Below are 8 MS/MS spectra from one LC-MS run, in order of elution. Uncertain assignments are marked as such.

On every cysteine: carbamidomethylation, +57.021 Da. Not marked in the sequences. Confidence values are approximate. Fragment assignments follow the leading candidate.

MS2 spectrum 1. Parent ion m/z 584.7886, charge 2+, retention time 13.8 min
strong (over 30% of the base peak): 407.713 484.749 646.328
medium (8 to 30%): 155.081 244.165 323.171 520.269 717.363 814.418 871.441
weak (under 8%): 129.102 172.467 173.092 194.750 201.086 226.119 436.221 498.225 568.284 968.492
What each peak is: {"y(8)": 646.328, "y(9)": 717.363, "y(10)": 814.418, "y(10)++": 407.713, "y(11)": 871.441, "y(11)++": 436.221, "y(12)": 968.492, "y(12)++": 484.749, "y(13)++": 520.269, "b(2)": 201.086, "a(2)": 173.092, "internal PG": 155.081, "internal APG": 226.119, "internal APGP": 323.171}
Proposed peptides:
- EAPGPAGGGGVGSR - 90%
Matched intensity: 91%
Protein: Telomerase RNA component interacting RNase (TRIR, A0A8C0Z5Z6)

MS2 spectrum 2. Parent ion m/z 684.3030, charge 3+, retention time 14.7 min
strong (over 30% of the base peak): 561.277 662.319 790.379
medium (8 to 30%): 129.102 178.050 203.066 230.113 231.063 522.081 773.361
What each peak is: {"y(6)": 561.277, "y(7)": 662.319, "y(8)": 790.379, "b(2)": 231.063, "y(8)-NH3": 773.361, "a(2)": 203.066, "internal TQ": 230.113}
Proposed peptides:
- DDLGKGDNEESTQTGNAGSR - 60%
- another sequence or form - 40%

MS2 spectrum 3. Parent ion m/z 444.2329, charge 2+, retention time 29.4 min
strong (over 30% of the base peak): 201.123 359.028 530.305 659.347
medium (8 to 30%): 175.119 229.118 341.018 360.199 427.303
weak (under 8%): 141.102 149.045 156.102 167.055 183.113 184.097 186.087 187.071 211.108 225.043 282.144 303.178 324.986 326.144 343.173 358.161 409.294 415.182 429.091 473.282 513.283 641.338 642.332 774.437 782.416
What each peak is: {"y(1)": 175.119, "y(2)": 303.178, "y(3)": 360.199, "y(4)": 473.282, "y(5)": 530.305, "y(6)": 659.347, "b(2)": 229.118, "b(3)": 358.161, "b(4)": 415.182, "y(3)-NH3": 343.173, "y(5)-NH3": 513.283, "y(6)-H2O": 641.338, "b(2)-H2O": 211.108, "a(2)": 201.123, "internal GQ": 186.087, "internal EG": 187.071}
Proposed peptides:
- DLEGLGQR - 99%
Matched intensity: 74%
Protein: Myosin-9 (MYH9, Q258K2)

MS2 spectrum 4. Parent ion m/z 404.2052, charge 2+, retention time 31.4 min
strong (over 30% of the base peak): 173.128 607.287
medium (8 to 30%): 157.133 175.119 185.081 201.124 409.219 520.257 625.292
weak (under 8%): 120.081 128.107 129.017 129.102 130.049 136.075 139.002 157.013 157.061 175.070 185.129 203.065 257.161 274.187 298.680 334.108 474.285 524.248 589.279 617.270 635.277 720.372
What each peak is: {"y(1)": 175.119, "y(2)": 274.187, "y(4)": 520.257, "y(5)": 607.287, "y(6)": 720.372, "b(2)": 201.124, "y(2)-NH3": 257.161, "y(5)-H2O": 589.279, "a(2)": 173.128, "internal SD-CO": 175.070, "internal SD": 203.065, "internal SDM": 334.108}
Proposed peptides:
- SLSDMVR - 98%
Matched intensity: 70%

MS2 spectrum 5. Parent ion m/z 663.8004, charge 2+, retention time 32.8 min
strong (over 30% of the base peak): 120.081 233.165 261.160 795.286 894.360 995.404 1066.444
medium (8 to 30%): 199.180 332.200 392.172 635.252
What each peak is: {"y(3)": 392.172, "y(5)": 635.252, "y(6)": 795.286, "y(7)": 894.360, "y(8)": 995.404, "y(9)": 1066.444, "b(2)": 261.160, "b(3)": 332.200, "a(2)": 233.165, "immonium F": 120.081}
Proposed peptides:
- FLATVCQDCGR - 99%
Matched intensity: 98%
Protein: Hepsin (HPN, A0A8C0RWI9)

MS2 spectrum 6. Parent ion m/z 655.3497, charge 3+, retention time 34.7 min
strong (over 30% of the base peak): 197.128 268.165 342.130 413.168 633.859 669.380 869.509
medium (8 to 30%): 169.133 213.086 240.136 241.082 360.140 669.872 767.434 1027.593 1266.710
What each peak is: {"y(8)": 869.509, "y(10)": 1027.593, "y(13)": 1266.710, "y(13)++": 633.859, "y(14)++": 669.380, "y(16)++": 767.434, "b(3)": 360.140, "b(2)-H2O": 241.082, "b(3)-H2O": 342.130, "b(4)-H2O": 413.168, "internal PV-CO": 169.133, "internal PV": 197.128, "internal APA": 240.136, "internal APV": 268.165}
Proposed peptides:
- [Acetyl]-SETAPVAPAASAPAEKTPVK - 90%
Matched intensity: 94%

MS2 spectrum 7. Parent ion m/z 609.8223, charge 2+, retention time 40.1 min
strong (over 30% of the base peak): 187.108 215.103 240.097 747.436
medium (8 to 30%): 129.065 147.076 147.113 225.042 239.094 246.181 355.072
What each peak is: {"y(1)": 147.113, "y(2)": 246.181, "y(7)": 747.436, "b(2)": 215.103, "a(2)": 187.108, "internal GA": 129.065}
Proposed peptides:
- DVEQPGALYVK - 90%
Matched intensity: 70%
Protein: Transmembrane channel-like protein (TMC5, A0A8C0Q0G1)

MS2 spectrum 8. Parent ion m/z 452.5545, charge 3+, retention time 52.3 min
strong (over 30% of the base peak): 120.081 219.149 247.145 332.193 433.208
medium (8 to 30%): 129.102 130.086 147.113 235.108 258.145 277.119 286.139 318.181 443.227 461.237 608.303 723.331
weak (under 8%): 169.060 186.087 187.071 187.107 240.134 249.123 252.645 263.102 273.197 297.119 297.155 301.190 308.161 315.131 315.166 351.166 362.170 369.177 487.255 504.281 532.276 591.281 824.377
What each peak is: {"y(1)": 147.113, "y(3)": 332.193, "y(4)": 461.237, "y(5)": 608.303, "y(6)": 723.331, "y(6)++": 362.170, "y(7)": 824.377, "b(2)": 247.145, "b(3)": 318.181, "b(4)": 433.208, "b(5)": 532.276, "y(1)-H2O": 129.102, "y(1)-NH3": 130.086, "y(2)-NH3": 258.145, "y(3)-NH3": 315.166, "y(4)-H2O": 443.227, "y(5)-NH3": 591.281, "a(2)": 219.149, "a(5)": 504.281, "internal GQ": 186.087, "internal AD": 187.071, "internal DF-CO": 235.108, "internal FE-CO": 249.123, "internal DF": 263.102, "internal FE": 277.119, "internal VAD": 286.139, "internal EGQ-H2O": 297.119, "internal EGQ": 315.131, "immonium F": 120.081}
Proposed peptides:
- FVADVTDFEGQK - 99%
Matched intensity: 93%
Protein: Galectin-3-binding protein (CANT1, A0A8C0RWJ2)

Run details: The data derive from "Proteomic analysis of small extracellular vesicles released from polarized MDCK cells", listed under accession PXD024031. The sample was prepared from Canis lupus familiaris. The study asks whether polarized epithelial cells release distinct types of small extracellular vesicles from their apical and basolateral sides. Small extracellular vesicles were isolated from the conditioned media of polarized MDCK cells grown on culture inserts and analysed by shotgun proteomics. Sample details: strain: MDCK; material: small extracellular vesicles (100,000 g pellet) from conditioned medium; medium: culture medium without fetal bovine serum. Enzymatic digestion was performed using trypsin. Spectra from Q Exactive.